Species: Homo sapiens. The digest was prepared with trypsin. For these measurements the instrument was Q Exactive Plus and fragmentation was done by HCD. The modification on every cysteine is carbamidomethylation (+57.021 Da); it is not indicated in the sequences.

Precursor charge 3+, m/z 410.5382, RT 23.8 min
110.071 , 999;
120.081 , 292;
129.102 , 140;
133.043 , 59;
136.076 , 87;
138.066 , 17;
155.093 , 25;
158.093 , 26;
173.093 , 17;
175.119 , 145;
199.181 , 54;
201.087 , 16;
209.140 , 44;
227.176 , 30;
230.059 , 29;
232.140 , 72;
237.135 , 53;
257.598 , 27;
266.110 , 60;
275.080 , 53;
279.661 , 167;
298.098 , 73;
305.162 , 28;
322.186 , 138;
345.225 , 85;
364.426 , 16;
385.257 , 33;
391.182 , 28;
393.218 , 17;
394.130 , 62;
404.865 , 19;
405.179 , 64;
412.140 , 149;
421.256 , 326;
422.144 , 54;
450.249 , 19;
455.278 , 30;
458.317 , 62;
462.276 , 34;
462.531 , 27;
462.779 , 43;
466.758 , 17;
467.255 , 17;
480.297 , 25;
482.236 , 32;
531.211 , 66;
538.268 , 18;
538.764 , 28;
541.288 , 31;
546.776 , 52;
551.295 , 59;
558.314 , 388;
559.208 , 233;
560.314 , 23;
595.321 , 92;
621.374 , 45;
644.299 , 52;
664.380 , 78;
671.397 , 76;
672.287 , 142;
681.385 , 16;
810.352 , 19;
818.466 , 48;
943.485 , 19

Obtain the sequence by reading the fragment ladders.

A precursor at m/z 410.5382 with charge 3+ means a neutral mass of 1228.593 Da.

Start at 19.018 (water plus a proton) and follow the y series from the C-terminus:
y1 175.119: +156.101 = R
y2 322.186: +147.067 = F
y3 421.256: +99.070 = V
y4 558.314: +137.058 = H
y5 671.397: +113.083 = L/I
y6 818.466: +147.069 = F
Delta mass, final y ion to intact peptide (MH+): 411.13 = unidentified residues

b ladder, starting at 1.007 for a proton, read from the N-terminus:
b2 298.098: +297.091 = maybe C(+57.02) + H; order not shown
b3 412.140: +114.042 = N
b4 559.208: +147.068 = F
b5 672.287: +113.079 = L/I

These steps get as far as (297.091 Da)NFLHVFR, leaving the gaps open. Any L could be I.

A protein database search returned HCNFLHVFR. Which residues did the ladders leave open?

- HC[+57.0215]: calculated 297.090, observed 297.091
Whole peptide: calculated 1228.592 Da, measured 1228.593.

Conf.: very strong, 99%
Ion assignments:
110.071 → Imm-H
558.314 → y4
421.256 → y3
120.081 → Imm-F
559.208 → b4
279.661 → y4++
412.140 → b3
175.119 → y1
672.287 → b5
322.186 → y2
671.397 → y5
298.098 → b2
531.211 → a4
405.179 → b6++
394.130 → b3-H2O
133.043 → Imm-C(cam)
237.135 → internal HV
275.080 → internal CN
644.299 → a5
546.776 → y8++
818.466 → y6
209.140 → internal HV-CO
541.288 → y4-NH3
305.162 → y2-NH3
158.093 → y1-NH3
404.865 → precursor-NH3+++
467.255 → y7++ 13C
466.758 → y7++